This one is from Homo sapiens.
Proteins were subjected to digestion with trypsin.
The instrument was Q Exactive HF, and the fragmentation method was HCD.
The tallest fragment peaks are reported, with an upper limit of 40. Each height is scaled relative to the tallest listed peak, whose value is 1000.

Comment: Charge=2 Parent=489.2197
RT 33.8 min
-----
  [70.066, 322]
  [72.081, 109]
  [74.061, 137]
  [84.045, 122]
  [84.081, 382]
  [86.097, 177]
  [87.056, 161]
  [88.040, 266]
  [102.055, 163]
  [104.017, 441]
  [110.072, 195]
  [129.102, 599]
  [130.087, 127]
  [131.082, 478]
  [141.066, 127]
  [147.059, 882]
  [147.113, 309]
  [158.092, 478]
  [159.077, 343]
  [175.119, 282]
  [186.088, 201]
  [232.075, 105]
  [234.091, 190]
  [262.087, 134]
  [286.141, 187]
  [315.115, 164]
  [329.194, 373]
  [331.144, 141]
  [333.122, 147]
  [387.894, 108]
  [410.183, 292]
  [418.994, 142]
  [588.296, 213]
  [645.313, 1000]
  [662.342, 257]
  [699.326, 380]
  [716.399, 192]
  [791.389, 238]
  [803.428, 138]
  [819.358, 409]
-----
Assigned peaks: 175.119: y1 +R, 329.194: y3 +PG, 588.296: y5 +VC[Carbamidomethyl], 645.313: y6 +G, 819.358: y7 +C[Propionamide], 410.183: y7(2+), 159.077: b2 +SA, 333.122: b3 +C[Propionamide], 158.092: y1-17, 141.066: b2-18, 315.115: b3-18, 131.082: a2, 232.075: internal C[Propionamide]G, 331.144: internal C[Propionamide]GV, 70.066: P immonium, 72.081: V immonium
Interpretation: SAC[Propionamide]GVC[Carbamidomethyl]PGR [strong]
Formula: C37H64N14O13S2
Calculated monoisotopic mass: 976.4219 Da
Matched intensity: 45%
Measured neutral mass: 976.425 Da
Order taken from the database: S1-A2, V5-C6, P7-G8